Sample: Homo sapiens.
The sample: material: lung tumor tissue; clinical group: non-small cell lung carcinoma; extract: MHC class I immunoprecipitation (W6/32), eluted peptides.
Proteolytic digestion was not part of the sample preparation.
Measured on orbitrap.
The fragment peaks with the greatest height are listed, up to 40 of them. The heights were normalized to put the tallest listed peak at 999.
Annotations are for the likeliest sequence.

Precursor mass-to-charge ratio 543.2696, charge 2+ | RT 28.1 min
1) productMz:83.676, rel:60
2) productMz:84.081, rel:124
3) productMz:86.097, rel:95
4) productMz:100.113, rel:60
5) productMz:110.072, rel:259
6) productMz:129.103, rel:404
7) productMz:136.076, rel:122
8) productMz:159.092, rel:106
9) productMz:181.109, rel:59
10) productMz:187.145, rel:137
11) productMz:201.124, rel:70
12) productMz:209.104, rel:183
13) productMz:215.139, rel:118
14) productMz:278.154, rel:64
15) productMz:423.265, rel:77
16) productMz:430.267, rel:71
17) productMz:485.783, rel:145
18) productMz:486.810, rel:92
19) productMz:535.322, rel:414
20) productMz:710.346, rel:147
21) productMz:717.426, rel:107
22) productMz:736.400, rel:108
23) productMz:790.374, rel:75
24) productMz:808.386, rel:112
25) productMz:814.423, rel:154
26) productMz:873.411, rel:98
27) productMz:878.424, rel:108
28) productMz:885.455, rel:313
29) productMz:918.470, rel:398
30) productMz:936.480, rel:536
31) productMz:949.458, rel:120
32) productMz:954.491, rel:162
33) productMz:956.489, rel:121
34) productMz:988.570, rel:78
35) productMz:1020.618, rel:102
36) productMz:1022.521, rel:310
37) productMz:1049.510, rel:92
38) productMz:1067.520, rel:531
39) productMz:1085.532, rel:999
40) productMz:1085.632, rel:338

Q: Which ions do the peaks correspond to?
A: y2 +KM = 278.154, y6 = 885.455, y7 +A = 956.489, b6 = 808.386, b7 +K = 936.480, b6-H2O = 790.374, b7-H2O = 918.470, precursor = 1085.532, imm. K-NH3 = 84.081, imm. H = 110.072, imm. W = 159.092

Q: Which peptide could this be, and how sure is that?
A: EAWQRHKM, probability 99%

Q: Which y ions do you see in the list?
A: y2, y6 and y7.

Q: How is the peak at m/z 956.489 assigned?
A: Identity of m/z 956.489: y7 - the last 7 residues (AWQRHKM), charge 1+.